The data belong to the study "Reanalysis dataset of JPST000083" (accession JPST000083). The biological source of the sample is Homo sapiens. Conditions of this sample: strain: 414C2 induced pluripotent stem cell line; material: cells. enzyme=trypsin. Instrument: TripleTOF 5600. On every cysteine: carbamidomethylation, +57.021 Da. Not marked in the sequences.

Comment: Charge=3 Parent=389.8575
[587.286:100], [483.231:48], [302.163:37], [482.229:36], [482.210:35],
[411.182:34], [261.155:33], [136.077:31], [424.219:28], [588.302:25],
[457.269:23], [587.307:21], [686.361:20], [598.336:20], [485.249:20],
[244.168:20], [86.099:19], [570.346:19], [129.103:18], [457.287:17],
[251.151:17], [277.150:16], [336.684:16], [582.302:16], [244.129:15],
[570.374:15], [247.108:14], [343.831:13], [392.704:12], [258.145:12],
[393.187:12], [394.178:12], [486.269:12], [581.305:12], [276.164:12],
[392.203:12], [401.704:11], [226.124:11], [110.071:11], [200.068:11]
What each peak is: y2 at 261.155, y3 at 424.219, y4 at 587.286, y5 at 686.361, b2 at 251.151, b3 at 411.182, b4 at 482.210, y1-H2O at 129.103, y2-NH3 at 244.129, imm L/I at 86.099, imm H at 110.071, imm Y at 136.077
Peptide candidates:
1. HLCAVYYNK | 99%
Modifications: only the fixed ones
Formula: C53H78N14O14S
Error: -3.1 ppm
Share of listed intensity explained: 42%
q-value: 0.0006
Protein: Phenylalanine--tRNA ligase beta subunit (FARSB, Q9NSD9)
Protein's organism: Homo sapiens
Measured neutral mass: 1166.551 Da
Stretches of unproven order: H1-L2, N8-K9